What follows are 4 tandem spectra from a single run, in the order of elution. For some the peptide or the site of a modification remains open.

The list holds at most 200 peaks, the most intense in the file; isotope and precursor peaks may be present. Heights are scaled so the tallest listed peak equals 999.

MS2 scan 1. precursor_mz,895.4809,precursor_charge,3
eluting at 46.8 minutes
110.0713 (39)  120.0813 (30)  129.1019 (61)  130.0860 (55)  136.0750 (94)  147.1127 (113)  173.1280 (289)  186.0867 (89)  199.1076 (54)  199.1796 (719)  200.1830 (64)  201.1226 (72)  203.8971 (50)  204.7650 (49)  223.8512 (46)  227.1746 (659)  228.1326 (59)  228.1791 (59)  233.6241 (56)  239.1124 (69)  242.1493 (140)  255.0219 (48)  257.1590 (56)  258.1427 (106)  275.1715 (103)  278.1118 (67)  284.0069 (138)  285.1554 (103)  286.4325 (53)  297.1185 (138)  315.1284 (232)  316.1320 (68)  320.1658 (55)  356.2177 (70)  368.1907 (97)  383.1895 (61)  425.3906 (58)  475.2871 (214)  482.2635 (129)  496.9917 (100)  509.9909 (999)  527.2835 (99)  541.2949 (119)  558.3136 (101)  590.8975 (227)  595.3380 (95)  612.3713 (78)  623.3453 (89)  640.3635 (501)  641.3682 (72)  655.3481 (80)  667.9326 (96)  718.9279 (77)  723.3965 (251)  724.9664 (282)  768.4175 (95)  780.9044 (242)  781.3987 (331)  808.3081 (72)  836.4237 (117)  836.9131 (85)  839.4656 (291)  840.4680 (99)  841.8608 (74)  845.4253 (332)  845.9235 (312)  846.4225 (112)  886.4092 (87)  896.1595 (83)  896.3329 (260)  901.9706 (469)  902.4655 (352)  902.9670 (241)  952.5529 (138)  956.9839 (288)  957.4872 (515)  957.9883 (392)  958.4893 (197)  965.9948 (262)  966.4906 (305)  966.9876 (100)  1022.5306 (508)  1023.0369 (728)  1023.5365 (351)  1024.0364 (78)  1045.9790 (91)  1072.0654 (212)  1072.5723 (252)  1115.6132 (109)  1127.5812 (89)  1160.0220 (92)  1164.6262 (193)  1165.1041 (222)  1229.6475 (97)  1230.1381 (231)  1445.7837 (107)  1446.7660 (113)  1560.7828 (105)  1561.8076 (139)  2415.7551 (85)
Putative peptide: LLEGQVIQLEDGTTAYIHQVTVQK isolated at M+1, 90%
Matched intensity: 70%
Protein: Zinc finger protein 76 (ZNF76, P36508)
Species: Homo sapiens
Neutral mass: 2683.421 Da (M+1 peak)
Assignments: {"147.1127": "y1+", "275.1715": "y2+", "475.2871": "y4+", "839.4656": "y7+", "952.5529": "y8+", "1115.6132": "y9+", "558.3136": "y9++", "1445.7837": "y13+", "723.3965": "y13++", "1560.7828": "y14+", "780.9044": "y14++", "845.4253": "y15++", "901.9706": "y16++", "965.9948": "y17++", "1022.5306": "y18++", "1072.0654": "y19++", "1164.6262": "y21++", "227.1746": "b2+", "356.2177": "b3+", "541.2949": "b5+", "640.3635": "b6+", "129.1019": "y1-H2O+", "130.0860": "y1-NH3+", "257.1590": "y2-H2O+", "258.1427": "y2-NH3+", "836.4237": "y15-H2O++", "836.9131": "y15-NH3++", "956.9839": "y17-H2O++", "957.4872": "y17-NH3++", "1127.5812": "y20-NH3++", "623.3453": "b6-NH3+", "199.1796": "a2+", "612.3713": "a6+", "173.1280": "int(VT-CO)", "186.0867": "int(GQ)", "201.1226": "int(VT)", "228.1326": "int(QV)", "242.1493": "int(IQ)", "285.1554": "int(GQV)", "297.1185": "int(EGQ-H2O)", "315.1284": "int(EGQ)", "110.0713": "H immonium", "136.0750": "Y immonium", "200.1830": "a2+ iso1", "228.1791": "b2+ iso1", "316.1320": "int(EGQ) iso1", "641.3682": "b6+ iso1", "840.4680": "y7+ iso1", "845.9235": "y15++ iso1", "846.4225": "y15++ iso2", "902.4655": "y16++ iso1", "902.9670": "y16++ iso2", "957.9883": "y17-NH3++ iso1", "958.4893": "y17-NH3++ iso2", "966.4906": "y17++ iso1", "966.9876": "y17++ iso2", "1023.0369": "y18++ iso1", "1023.5365": "y18++ iso2", "1024.0364": "y18++ iso3", "1072.5723": "y19++ iso1"}

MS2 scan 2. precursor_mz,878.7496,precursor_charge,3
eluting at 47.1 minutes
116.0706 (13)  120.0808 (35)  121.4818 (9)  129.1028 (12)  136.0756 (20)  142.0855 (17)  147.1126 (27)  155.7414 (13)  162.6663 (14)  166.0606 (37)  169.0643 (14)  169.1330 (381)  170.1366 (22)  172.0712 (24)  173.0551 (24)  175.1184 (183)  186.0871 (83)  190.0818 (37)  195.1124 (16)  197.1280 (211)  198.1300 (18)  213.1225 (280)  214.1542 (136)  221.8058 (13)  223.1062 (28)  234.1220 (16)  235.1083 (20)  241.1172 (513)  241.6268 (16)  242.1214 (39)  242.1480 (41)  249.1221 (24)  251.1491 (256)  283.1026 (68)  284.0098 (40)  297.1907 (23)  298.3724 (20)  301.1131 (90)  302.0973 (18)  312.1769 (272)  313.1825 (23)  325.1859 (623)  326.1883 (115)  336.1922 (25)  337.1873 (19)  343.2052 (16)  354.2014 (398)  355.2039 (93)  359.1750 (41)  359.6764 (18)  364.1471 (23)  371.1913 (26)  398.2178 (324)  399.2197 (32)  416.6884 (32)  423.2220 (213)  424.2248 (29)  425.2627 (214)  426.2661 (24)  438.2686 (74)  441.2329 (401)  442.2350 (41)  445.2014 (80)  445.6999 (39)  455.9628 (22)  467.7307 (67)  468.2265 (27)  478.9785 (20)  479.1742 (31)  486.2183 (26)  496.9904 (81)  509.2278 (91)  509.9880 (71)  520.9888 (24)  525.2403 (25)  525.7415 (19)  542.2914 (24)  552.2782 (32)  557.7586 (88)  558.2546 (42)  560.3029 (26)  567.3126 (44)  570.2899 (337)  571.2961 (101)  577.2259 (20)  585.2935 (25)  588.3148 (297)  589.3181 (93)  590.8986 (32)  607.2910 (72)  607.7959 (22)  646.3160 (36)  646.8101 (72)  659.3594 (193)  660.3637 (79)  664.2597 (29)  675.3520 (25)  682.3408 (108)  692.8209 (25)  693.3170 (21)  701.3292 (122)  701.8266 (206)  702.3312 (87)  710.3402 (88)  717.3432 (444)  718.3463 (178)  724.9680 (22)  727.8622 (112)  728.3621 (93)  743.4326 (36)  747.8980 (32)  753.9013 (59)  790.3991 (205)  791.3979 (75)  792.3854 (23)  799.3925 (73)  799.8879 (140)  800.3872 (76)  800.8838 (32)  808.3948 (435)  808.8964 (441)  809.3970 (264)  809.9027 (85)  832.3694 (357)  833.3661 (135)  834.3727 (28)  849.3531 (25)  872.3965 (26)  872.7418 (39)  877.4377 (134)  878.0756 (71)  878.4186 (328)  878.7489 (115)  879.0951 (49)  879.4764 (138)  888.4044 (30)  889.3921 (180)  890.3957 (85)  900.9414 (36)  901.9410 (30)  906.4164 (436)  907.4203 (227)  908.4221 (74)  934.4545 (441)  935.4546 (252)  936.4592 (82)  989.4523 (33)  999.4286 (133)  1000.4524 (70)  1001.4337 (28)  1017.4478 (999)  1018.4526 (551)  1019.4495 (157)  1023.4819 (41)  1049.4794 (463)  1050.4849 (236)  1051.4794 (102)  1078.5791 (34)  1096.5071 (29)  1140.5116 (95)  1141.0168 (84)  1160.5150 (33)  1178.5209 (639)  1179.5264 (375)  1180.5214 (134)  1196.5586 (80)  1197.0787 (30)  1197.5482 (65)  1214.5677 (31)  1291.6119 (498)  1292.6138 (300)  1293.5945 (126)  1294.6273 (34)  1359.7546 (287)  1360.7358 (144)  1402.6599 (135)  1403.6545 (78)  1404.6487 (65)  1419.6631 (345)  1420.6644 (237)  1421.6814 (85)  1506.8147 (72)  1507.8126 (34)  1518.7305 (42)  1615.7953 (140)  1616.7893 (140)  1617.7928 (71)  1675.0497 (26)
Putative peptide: (ac)-EALSFEDGQPVQLEDGSMAYIHR, 90%
Mass error: +7.7 ppm
Matched intensity: 42%
Protein: Zinc finger protein 76 (ZNF76, P36508)
Species: Homo sapiens
Neutral mass: 2633.227 Da
Assignments: {"175.1184": "y1+", "312.1769": "y2+", "425.2627": "y3+", "659.3594": "y5+", "790.3991": "y6+", "934.4545": "y8+", "467.7307": "y8++", "1049.4794": "y9+", "525.2403": "y9++", "1178.5209": "y10+", "1291.6119": "y11+", "1419.6631": "y12+", "710.3402": "y12++", "1518.7305": "y13+", "1615.7953": "y14+", "808.3948": "y14++", "900.9414": "y16++", "1096.5071": "y19++", "1196.5586": "y21++", "1160.5150": "y10-H2O+", "701.3292": "y12-H2O++", "701.8266": "y12-NH3++", "799.3925": "y14-H2O++", "799.8879": "y14-NH3++", "872.7418": "precursor-H2O+++", "301.1131": "int(DGQ)", "302.0973": "int(EDG)", "325.1859": "int(QPV)", "364.1471": "int(SFE)", "371.1913": "int(QLE)", "438.2686": "int(PVQL)", "479.1742": "int(SFED)", "486.2183": "int(QLED)", "567.3126": "int(PVQLE)", "682.3408": "int(PVQLED)", "120.0808": "F immonium", "136.0756": "Y immonium", "313.1825": "y2+ iso1", "326.1883": "int(QPV) iso1", "426.2661": "y3+ iso1", "525.7415": "y9++ iso1", "660.3637": "y5+ iso1", "702.3312": "y12-NH3++ iso1", "791.3979": "y6+ iso1", "800.3872": "y14-NH3++ iso1", "800.8838": "y14-NH3++ iso2", "808.8964": "y14++ iso1", "809.3970": "y14++ iso2", "809.9027": "y14++ iso3", "935.4546": "y8+ iso1", "936.4592": "y8+ iso2", "1050.4849": "y9+ iso1", "1051.4794": "y9+ iso2", "1179.5264": "y10+ iso1", "1180.5214": "y10+ iso2", "1292.6138": "y11+ iso1", "1420.6644": "y12+ iso1", "1616.7893": "y14+ iso1", "1617.7928": "y14+ iso2"}

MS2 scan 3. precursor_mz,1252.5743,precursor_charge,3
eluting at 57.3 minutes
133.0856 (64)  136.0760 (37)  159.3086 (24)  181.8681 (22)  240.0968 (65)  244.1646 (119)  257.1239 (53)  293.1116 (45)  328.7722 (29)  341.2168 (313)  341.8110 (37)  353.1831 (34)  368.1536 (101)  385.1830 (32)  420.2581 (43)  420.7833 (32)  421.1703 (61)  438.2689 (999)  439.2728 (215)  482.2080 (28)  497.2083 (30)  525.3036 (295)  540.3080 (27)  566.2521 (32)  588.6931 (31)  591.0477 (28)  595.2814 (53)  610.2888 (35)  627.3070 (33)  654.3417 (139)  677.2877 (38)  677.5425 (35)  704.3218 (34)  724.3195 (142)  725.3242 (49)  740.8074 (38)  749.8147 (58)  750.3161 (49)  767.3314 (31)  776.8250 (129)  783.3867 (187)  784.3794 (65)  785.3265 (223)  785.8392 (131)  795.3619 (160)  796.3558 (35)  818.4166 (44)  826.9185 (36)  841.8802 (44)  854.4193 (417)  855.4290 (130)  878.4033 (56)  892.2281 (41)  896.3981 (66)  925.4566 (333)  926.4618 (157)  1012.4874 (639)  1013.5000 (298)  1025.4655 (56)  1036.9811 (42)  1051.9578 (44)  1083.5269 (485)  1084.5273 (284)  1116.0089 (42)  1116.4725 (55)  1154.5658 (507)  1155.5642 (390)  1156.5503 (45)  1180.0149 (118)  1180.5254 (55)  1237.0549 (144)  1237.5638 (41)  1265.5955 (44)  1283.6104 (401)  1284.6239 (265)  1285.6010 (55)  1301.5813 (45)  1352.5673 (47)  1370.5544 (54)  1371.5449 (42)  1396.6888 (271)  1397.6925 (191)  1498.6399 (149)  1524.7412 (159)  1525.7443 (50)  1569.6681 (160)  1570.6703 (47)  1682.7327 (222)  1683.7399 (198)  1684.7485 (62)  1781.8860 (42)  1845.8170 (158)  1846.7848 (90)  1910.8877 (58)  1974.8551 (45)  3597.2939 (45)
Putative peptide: SAHGELEATEESEQALYEQQQLEAASAAEESPPPK isolated at M+1, 65%; alternatively SAHGELEATEESEQALYEQQ(deam)QLEAASAAEESPPPK, 20%
Protein: Zinc finger protein 76 (ZNF76, P36508)
Species: Homo sapiens
Neutral mass: 3754.701 Da (M+1 peak)
Assignments (top candidate): {"244.1646": "y2+", "341.2168": "y3+", "438.2689": "y4+", "525.3036": "y5+", "654.3417": "y6+", "783.3867": "y7+", "854.4193": "y8+", "925.4566": "y9+", "1012.4874": "y10+", "1083.5269": "y11+", "1154.5658": "y12+", "1283.6104": "y13+", "1396.6888": "y14+", "1524.7412": "y15+", "826.9185": "y16++", "1036.9811": "y19++", "482.2080": "b5+", "595.2814": "b6+", "724.3195": "b7+", "795.3619": "b8+", "896.3981": "b9+", "1025.4655": "b10+", "1370.5544": "b13+", "1498.6399": "b14+", "749.8147": "b14++", "1569.6681": "b15+", "785.3265": "b15++", "1682.7327": "b16+", "841.8802": "b16++", "1845.8170": "b17+", "1974.8551": "b18+", "1051.9578": "b19++", "1116.0089": "b20++", "1180.0149": "b21++", "420.2581": "y4-H2O+", "1265.5955": "y13-H2O+", "878.4033": "b9-H2O+", "1352.5673": "b13-H2O+", "740.8074": "b14-H2O++", "776.8250": "b15-NH3++", "257.1239": "int(QQ)", "293.1116": "int(YE)", "385.1830": "int(QQQ)", "421.1703": "int(YEQ)", "136.0760": "Y immonium", "439.2728": "y4+ iso1", "725.3242": "b7+ iso1", "750.3161": "b14++ iso1", "855.4290": "y8+ iso1", "926.4618": "y9+ iso1", "1084.5273": "y11+ iso1", "1155.5642": "y12+ iso1", "1180.5254": "b21++ iso1", "1284.6239": "y13+ iso1", "1397.6925": "y14+ iso1", "1525.7443": "y15+ iso1", "1570.6703": "b15+ iso1", "1683.7399": "b16+ iso1", "1684.7485": "b16+ iso2"}

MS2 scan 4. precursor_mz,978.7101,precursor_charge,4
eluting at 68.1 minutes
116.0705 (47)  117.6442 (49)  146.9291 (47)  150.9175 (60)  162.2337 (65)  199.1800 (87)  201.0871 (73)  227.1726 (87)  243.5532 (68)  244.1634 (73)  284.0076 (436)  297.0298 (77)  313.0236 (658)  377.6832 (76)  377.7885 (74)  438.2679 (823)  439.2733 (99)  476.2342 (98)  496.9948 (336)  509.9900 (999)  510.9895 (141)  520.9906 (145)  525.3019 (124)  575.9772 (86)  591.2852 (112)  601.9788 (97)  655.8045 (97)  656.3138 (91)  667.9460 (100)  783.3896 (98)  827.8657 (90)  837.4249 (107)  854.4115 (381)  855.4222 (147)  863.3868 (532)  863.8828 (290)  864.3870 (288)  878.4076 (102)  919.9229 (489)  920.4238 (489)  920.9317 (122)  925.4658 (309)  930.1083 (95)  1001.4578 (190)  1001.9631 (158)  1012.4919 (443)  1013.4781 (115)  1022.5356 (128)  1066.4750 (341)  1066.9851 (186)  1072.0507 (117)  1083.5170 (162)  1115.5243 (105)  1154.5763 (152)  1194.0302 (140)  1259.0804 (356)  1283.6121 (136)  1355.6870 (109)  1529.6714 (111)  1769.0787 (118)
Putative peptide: RSAHGELEATEESEQALYEQQQLEAASAAEESPPPK isolated at M+1, 90%
Matched intensity: 51%
Protein: Zinc finger protein 76 (ZNF76, P36508)
Species: Homo sapiens
Neutral mass: 3910.811 Da (M+1 peak)
Assignments: {"244.1634": "y2+", "438.2679": "y4+", "525.3019": "y5+", "783.3896": "y7+", "854.4115": "y8+", "925.4658": "y9+", "1012.4919": "y10+", "1083.5170": "y11+", "1154.5763": "y12+", "1283.6121": "y13+", "476.2342": "b9++", "591.2852": "b11++", "655.8045": "b12++", "827.8657": "b15++", "863.3868": "b16++", "919.9229": "b17++", "1001.4578": "b18++", "1194.0302": "b21++", "201.0871": "int(EA)", "439.2733": "y4+ iso1", "855.4222": "y8+ iso1", "863.8828": "b16++ iso1", "864.3870": "b16++ iso2", "920.4238": "b17++ iso1", "920.9317": "b17++ iso2", "1001.9631": "b18++ iso1"}

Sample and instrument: Source species: Homo sapiens. Digest: trypsin. Fragmentation mode: HCD.